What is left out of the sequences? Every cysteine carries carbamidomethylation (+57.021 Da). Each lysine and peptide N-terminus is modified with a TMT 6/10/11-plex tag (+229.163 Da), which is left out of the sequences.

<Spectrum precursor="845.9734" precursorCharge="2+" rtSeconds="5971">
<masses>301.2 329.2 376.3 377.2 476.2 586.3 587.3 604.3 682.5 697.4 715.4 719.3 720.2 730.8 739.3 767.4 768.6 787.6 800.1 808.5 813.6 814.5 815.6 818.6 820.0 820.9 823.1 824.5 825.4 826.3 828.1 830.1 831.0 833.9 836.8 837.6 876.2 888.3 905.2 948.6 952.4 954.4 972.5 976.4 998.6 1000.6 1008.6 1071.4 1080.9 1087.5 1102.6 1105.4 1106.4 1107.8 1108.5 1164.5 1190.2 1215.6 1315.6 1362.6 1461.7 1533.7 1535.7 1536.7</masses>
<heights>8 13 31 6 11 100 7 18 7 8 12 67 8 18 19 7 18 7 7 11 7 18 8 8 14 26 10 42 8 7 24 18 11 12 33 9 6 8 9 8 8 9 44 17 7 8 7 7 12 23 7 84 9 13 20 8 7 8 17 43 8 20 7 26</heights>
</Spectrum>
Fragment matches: y1 (376.3), y3 (586.3), y4 (715.4), y7 (972.5), y9 (1215.6), y10 (1362.6), b1 (329.2), b2 (476.2), b3 (604.3), b4 (719.3), b7 (976.4), b8 (1105.4), b10 (1315.6), y4-H2O (697.4), y7-H2O (954.4), b6-NH3 (888.3), a1 (301.2), y8 or b8-H2O (1087.5), parent-H2O²⁺ (836.8), y1 13C (377.2), b4 13C (720.2), b8 13C (1106.4)
Proposed sequence: VFQDEGAEPLK
Conf.: 99%
Not ruled out: none
PTMs: only the fixed ones
Elemental formula: C71[13C]8H125N15[15N]2O23
Share of listed intensity explained: 53%
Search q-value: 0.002
Termini: one end was not made by the enzyme
Residues the ladder does not order: E5-A7, P9-L10

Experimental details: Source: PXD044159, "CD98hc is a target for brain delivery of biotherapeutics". Species: Homo sapiens. For digestion, trypsin was used. Precursors were fragmented using CID; instrument: Orbitrap Fusion. Fragments were measured at unit resolution, so match them within 0.5 m/z.